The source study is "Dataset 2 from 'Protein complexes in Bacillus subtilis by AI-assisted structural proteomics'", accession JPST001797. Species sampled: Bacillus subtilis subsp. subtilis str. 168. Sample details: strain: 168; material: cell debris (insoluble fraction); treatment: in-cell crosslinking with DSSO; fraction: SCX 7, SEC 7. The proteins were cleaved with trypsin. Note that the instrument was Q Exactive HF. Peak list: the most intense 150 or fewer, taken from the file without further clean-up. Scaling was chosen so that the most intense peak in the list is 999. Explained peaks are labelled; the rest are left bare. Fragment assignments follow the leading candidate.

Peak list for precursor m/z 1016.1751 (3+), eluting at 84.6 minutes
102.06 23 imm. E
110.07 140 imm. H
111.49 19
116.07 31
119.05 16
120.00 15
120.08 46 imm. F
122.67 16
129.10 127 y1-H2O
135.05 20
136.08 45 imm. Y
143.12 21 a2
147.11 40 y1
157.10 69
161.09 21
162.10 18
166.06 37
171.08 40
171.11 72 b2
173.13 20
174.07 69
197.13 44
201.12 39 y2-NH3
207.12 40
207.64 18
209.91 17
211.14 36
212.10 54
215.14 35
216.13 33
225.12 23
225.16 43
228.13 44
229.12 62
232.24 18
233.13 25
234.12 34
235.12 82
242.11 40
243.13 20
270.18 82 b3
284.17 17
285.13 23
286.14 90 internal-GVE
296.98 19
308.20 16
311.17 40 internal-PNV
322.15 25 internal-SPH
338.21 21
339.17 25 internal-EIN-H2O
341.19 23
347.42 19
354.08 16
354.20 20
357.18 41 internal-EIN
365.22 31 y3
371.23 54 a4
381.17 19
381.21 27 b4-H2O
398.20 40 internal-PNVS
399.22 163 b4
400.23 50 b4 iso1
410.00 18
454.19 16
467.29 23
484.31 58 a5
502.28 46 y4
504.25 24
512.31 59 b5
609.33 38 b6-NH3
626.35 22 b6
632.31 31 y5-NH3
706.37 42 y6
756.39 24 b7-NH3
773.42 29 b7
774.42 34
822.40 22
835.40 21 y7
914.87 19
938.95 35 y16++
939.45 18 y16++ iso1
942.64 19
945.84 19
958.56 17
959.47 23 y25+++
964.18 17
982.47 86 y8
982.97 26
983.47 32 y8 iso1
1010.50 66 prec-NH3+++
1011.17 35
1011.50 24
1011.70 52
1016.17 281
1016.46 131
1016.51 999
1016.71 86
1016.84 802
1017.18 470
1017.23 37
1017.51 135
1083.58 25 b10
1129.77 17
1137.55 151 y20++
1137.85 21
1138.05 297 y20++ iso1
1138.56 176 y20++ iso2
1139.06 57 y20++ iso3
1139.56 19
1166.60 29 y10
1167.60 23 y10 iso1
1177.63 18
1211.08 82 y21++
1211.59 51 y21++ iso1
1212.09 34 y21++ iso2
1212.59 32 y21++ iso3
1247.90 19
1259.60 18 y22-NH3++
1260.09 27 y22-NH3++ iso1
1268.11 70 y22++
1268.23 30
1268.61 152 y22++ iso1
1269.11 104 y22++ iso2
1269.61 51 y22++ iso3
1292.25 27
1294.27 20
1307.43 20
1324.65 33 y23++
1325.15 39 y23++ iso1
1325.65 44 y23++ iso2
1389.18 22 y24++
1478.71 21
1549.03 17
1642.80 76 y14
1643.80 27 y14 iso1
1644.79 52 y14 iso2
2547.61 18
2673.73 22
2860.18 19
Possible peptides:
  LGVEINFPNVSPHPYTDLAFEGFHFAK, probability 0.99
PTMs: none
Elemental formula: C145H204N34O39
Error: +0.3 ppm
Explained intensity: 42%
Cleavages seen: 16 of 26
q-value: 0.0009
Protein match: Uncharacterized protein YwbO (ywbO, P39598)
Organism: Bacillus subtilis
Observed mass: 3045.503 Da